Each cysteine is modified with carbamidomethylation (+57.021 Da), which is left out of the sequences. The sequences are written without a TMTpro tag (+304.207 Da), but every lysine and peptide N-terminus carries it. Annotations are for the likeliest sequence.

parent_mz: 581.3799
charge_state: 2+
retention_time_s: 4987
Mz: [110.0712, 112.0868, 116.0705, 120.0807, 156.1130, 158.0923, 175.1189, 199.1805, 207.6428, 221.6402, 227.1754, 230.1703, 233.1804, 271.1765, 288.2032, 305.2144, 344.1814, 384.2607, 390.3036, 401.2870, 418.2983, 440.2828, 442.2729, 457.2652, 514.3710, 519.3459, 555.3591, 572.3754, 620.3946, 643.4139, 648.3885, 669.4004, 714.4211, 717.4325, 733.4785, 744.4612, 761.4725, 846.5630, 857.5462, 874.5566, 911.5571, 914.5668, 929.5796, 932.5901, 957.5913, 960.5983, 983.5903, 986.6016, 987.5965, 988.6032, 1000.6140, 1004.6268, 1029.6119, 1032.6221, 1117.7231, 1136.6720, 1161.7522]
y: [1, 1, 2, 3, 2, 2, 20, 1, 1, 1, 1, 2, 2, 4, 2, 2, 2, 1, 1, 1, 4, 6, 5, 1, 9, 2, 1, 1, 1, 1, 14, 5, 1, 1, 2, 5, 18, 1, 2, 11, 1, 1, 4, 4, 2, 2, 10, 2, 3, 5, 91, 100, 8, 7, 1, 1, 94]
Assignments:
y1+: 175.12
y2+: 288.20
y3+: 401.29
y4+: 514.37
y5+: 643.41
y6+: 744.46
b1+: 418.30
b2+: 519.35
b3+: 648.39
b4+: 761.47
b5+: 874.56
y1-NH3+: 158.09
y2-NH3+: 271.18
y3-NH3+: 384.26
a1+: 390.30
a3+: 620.39
a4+: 733.48
a5+: 846.56
p-H2O++: 572.38
p+: 1161.75
int. TEL: 344.18
int. TELL: 457.27
imm. R-NH3: 112.09
whole tag: 305.21
Proposed sequence: LTELLLR
Estimated confidence: low
Lower-ranked matches: LTELILR [low]
These differ only by I and L, which have the same mass.
Neutral mass: 1160.745 Da

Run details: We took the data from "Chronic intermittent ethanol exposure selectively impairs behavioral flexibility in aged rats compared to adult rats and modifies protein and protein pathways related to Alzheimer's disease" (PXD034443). The sample analysed here came from Rattus norvegicus. Recorded for this sample: material: hippocampus; time: aged (70 weeks old at start); tmt mix: ethanol gavage and water gavage rats; fraction: 5. Proteins were proteolysed with trypsin. The experiment used Q Exactive HF as its mass spectrometer.